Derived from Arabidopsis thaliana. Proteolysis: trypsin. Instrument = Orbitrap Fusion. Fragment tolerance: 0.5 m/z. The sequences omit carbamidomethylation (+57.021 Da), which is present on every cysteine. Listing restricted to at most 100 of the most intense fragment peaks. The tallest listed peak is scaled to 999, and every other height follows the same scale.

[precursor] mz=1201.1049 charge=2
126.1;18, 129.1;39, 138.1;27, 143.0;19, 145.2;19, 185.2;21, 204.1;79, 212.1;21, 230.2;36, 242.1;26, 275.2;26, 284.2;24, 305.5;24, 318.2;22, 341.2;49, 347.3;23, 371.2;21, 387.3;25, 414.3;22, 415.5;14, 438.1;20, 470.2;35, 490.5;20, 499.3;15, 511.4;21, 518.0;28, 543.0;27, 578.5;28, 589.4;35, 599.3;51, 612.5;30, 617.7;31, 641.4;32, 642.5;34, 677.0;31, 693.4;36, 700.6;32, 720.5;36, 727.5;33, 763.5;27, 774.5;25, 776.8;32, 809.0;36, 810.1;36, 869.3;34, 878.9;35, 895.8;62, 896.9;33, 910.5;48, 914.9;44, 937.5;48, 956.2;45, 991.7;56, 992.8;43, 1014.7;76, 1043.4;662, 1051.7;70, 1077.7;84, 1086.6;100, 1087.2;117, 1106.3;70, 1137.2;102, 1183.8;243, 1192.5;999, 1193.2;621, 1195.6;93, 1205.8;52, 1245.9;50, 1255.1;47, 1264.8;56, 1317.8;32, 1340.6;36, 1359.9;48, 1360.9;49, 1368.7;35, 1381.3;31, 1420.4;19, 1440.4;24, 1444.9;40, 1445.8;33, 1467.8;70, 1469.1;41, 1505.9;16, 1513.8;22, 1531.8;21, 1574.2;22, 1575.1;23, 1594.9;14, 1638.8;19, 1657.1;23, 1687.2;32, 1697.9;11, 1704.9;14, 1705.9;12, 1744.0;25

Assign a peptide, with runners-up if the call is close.
QTSPPFGLEAGTVFELKEEGHK
Reliability: 99%

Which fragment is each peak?
y2 (284.2); y3 (341.2); y4 (470.2); y5 (599.3); y6 (727.5); y16 (1744.0); y19++ (1043.4); y20++ (1086.6); y21++ (1137.2); b2 (230.2); b4 (414.3); b5 (511.4); y1-H2O (129.1); y20-H2O++ (1077.7); b2-H2O (212.1); b6-NH3 (641.4); precursor-H2O++ (1192.5)

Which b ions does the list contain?
b2, b4 and b5.

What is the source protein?
PYK10-binding protein 1 (PBP1, O04314), residues 253 to 274; the same sequence is also encoded elsewhere (other genes: 3).